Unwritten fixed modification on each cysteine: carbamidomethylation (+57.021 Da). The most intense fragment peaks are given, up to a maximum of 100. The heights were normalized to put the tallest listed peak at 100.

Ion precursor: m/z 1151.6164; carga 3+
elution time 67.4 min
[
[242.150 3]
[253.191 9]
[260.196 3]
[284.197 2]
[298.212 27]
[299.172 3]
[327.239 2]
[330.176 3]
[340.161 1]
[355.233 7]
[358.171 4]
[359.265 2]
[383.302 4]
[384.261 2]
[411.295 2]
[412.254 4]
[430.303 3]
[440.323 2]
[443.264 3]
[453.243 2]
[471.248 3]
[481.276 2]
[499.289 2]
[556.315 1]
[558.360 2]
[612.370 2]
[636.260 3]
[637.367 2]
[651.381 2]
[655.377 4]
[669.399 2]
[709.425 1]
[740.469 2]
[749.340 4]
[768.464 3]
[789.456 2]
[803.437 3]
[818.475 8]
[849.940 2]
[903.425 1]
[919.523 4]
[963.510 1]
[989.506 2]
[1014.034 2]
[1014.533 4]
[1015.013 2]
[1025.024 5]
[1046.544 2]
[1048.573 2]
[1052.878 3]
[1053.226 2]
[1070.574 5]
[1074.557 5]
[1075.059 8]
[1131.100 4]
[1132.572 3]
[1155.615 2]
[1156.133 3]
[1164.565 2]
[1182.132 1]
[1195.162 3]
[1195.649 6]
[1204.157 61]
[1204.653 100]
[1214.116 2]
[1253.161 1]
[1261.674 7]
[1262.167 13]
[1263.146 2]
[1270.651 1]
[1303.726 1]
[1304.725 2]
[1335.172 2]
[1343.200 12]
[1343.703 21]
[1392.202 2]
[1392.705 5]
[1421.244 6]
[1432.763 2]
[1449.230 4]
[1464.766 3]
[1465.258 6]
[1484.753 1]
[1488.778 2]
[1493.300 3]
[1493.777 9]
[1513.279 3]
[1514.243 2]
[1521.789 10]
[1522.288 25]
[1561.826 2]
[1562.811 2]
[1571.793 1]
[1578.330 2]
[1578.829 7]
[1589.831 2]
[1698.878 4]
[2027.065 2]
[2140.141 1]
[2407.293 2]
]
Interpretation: IAIIGGSGVYDPGILTNIHEERVETPYGAAVLK
Certainty: 99%
Mods: none
Chemical formula: C156H250N40O48
Theoretical neutral mass: 3451.8351 Da
Precursor error: -2.2 ppm
Matched intensity: 76%
Taxon: Moorella thermoacetica
Residues the ladder does not order: I1-I3, G13-I14, N17-I18, R22-V23, P26-Y27, G28-A29, L32-K33
Peak identities:
242.150	internal AAV
260.196	y2
284.197	internal IIG
298.212	b3
299.172	internal GAAV
355.233	internal AIIG
359.265	y3
383.302	a4
411.295	b4
430.303	y4
558.360	y6
612.370	b7
651.381	b8-H2O
669.399	b8
740.469	a9
768.464	b9
818.475	y8
849.940	y15²⁺
919.523	y9
963.510	y17²⁺
1014.034	y18²⁺
1014.533	y18²⁺ isotope
1046.544	b11
1048.573	y10
1070.574	y19²⁺
1155.615	y21²⁺
1195.162	y22-H2O²⁺
1195.649	y22-NH3²⁺
1204.157	y22²⁺
1204.653	y22²⁺ isotope
1253.161	y23-NH3²⁺
1261.674	y23²⁺
1262.167	y23²⁺ isotope
1303.726	y12
1304.725	y12 isotope
1343.200	y24²⁺
1343.703	y24²⁺ isotope
1392.705	y25²⁺
1421.244	y26²⁺
1432.763	y13
1464.766	y27²⁺
1465.258	y27²⁺ isotope
1484.753	y28-NH3²⁺
1513.279	y29-NH3²⁺
1521.789	y29²⁺
1522.288	y29²⁺ isotope
1561.826	y14
1578.330	y30²⁺
1578.829	y30²⁺ isotope
1698.878	y15
2027.065	y18
2140.141	y19
2407.293	y22

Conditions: Sample from Moorella thermoacetica ATCC 39073. Spores lysed by bead beating, proteins given a short SDS-PAGE migration and in-gel trypsin digestion; nanoLC C18 75-min gradient on a Q Exactive Plus, data-dependent HCD, label-free spectral counting. Sample details: strain: ATCC 39073; material: spores; treatment: sporulation at 55 °C; medium: meat liver agar; extract: total spore protein extract. The digesting enzyme was trypsin. Instrument used: Exactive Plus. Fragmentation used: HCD.